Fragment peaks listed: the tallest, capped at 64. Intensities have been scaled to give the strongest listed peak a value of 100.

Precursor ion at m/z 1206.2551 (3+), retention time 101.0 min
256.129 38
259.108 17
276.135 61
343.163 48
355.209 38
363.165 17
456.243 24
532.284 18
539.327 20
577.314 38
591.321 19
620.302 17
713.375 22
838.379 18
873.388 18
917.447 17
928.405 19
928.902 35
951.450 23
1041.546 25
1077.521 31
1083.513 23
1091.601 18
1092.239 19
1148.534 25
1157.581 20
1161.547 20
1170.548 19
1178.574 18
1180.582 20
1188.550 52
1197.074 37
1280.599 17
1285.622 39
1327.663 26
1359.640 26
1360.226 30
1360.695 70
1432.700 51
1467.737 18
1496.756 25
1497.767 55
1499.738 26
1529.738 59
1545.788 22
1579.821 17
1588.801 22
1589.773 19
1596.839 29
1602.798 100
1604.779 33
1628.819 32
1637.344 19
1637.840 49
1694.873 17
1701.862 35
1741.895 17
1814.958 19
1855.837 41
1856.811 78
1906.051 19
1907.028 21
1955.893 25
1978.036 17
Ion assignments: 355.209 = y3, 539.327 = y5, 713.375 = y6, 1041.546 = y9, 1285.622 = y11, 1432.700 = y12, 1545.788 = y13, 1602.798 = y14, 1701.862 = y15, 1814.958 = y16, 1978.036 = y17, 276.135 = b2, 363.165 = b3, 620.302 = b6, 838.379 = b8, 951.450 = b9, 259.108 = b2-NH3
Ranked matches:
1. FQSSAVM(+15.99)ALQEAC(+57.02)EAYLVGLFEDTNLC(+71.04)AIHAK [favoured, 70%]
Precursor neutral mass: 3615.743 Da

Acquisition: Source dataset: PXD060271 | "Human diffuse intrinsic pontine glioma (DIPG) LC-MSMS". The sample analysed here came from Homo sapiens. Sample conditions: material: cells; extract: anti-Flag immunoprecipitation. The digestion used trypsin. The mass spectrometer used was Q Exactive HF, with HCD as the fragmentation method.